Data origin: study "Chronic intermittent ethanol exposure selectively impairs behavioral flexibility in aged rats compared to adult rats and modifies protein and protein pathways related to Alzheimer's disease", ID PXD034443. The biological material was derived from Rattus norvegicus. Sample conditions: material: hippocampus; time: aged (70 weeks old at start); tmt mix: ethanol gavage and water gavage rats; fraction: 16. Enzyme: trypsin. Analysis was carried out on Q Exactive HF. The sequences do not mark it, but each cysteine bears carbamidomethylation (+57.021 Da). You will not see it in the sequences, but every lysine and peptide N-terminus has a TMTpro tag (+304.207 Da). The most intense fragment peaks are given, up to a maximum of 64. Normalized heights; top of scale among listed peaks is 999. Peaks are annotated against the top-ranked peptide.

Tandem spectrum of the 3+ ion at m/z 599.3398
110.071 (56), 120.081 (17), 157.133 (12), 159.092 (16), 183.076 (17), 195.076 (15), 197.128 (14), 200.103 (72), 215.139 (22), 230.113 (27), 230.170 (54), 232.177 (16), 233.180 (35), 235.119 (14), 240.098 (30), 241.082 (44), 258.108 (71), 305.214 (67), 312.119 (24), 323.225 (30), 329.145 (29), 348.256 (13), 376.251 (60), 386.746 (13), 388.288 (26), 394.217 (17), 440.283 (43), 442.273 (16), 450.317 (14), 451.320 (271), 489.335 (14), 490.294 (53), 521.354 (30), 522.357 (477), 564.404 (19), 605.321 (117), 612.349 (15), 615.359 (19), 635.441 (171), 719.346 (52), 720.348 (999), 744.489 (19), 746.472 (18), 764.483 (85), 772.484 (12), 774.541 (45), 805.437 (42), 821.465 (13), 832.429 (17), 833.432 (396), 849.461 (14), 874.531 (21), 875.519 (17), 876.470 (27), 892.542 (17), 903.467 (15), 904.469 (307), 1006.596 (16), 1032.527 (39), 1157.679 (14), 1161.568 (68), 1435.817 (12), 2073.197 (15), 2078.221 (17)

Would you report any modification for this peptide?
No, none to report.

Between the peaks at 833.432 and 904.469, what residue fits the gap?
The two peaks differ by 71.037; this matches alanine (A), residue mass 71.037.

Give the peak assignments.
internal AQ at 200.10, internal QE-CO at 230.11, internal QE-H2O at 240.10, internal QE at 258.11, intact tag at 305.21, internal AQE at 329.15, a1 at 348.26, b1 at 376.25, y1 at 451.32, b2 at 490.29, y2 at 522.36, b3 at 605.32, y3 at 635.44, b4 at 720.35, y4-H2O at 746.47, y4 at 764.48, a5 at 805.44, b5 at 833.43, y5-H2O at 874.53, y5-NH3 at 875.52, a6 at 876.47, y5 at 892.54, b6 at 904.47, b7 at 1032.53, b8 at 1161.57

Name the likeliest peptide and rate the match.
ANDDLAQEIAK
ID confidence: 99%